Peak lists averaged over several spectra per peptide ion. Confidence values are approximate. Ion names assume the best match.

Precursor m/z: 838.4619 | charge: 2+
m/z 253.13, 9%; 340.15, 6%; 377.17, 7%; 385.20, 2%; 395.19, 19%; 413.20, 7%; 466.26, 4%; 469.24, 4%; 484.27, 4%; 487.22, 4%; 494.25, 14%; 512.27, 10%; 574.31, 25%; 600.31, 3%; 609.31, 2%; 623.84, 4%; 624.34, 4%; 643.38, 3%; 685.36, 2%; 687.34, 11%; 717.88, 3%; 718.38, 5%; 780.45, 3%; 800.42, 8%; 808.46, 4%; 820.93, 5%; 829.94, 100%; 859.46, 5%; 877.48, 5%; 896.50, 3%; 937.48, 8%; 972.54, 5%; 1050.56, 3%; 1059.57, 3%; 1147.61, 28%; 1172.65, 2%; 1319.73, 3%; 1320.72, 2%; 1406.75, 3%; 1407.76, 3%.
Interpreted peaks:
  253.13 y2
  340.15 y3
  487.22 y4
  600.31 y5
  687.34 y6
  800.42 y7
  937.48 y8
  469.24 y8²⁺
  1050.56 y9
  1147.61 y10
  574.31 y10²⁺
  623.84 y11²⁺
  717.88 y13²⁺
  413.20 b4-NH3
  512.27 b5-NH3
  609.31 b6-NH3
  859.46 b8-NH3
  972.54 b9-NH3
  1059.57 b10-NH3
  1172.65 b11-NH3
  1319.73 b12-NH3
  1406.75 b13-NH3
  829.94 p-NH3²⁺
  385.20 internal-STVP
  624.34 y11²⁺+i
  1320.72 b12-NH3+i
  1407.76 b13-NH3+i
Match: QISTVPIHLSIFSPH
Match confidence: 0.99
Calculated mass: 1674.9093 Da
Cleavages seen: 11 of 14
Stretches of unproven order: Q1-I2, S3-T4, P14-H15

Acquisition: The sample material stems from Zea mays. Fragmentation was done with CID.